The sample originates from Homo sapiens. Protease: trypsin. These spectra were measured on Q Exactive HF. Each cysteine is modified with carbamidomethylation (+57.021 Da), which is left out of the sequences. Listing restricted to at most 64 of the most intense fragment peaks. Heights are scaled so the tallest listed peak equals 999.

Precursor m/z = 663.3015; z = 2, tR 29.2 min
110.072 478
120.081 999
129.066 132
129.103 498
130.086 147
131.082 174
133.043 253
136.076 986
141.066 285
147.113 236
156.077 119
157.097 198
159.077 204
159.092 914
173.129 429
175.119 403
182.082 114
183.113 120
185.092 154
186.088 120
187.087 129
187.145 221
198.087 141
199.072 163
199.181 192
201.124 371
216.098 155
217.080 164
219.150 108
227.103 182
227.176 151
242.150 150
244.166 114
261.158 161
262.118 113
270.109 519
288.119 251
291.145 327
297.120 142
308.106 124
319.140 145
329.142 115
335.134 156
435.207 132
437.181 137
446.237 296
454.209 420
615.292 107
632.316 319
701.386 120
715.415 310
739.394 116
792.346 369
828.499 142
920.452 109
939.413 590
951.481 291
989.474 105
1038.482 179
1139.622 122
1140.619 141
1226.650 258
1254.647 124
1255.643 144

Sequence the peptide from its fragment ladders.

Since the precursor at m/z 663.3015 has charge 2+, its neutral mass is 1324.588 Da.

y series | from C-terminus | start H2O + H+ (19.018):
y1 147.113: +128.095 = K
y2 261.158: +114.045 = N
y4 446.237: +185.079 = maybe A + N, or G + Q; order not shown
y5 632.316: +186.079 = W
y6 792.346: +160.030 = C(+57.02)
y7 939.413: +147.067 = F
y8 1038.482: +99.069 = V
What is left from the last y ion to MH+: 287.11 = maybe T + W; order not shown

b ladder as read from the N-terminus, with a proton (1.007) as the base:
b2 159.077: +158.070 = maybe A + S, or G + T; order not shown
b3 288.119: +129.042 = E

From these steps alone: [158.070 Da]EVFCW[185.079 Da]NK.

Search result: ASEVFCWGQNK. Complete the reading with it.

158.070 Da is AS, whose residues add up to 158.069.
185.079 Da is GQ, whose residues add up to 185.080.
Peptide mass: 1324.587 Da (calculated).

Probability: 0.99
Peak labels:
- 120.081: Imm-F
- 129.103: y1-H2O
- 130.086: y1-NH3
- 131.082: a2
- 133.043: Imm-C(cam)
- 141.066: b2-H2O
- 147.113: y1
- 159.077: b2
- 159.092: Imm-W
- 261.158: y2
- 270.109: b3-H2O
- 288.119: b3
- 446.237: y4
- 615.292: y5-NH3
- 632.316: y5
- 792.346: y6
- 939.413: y7
- 1038.482: y8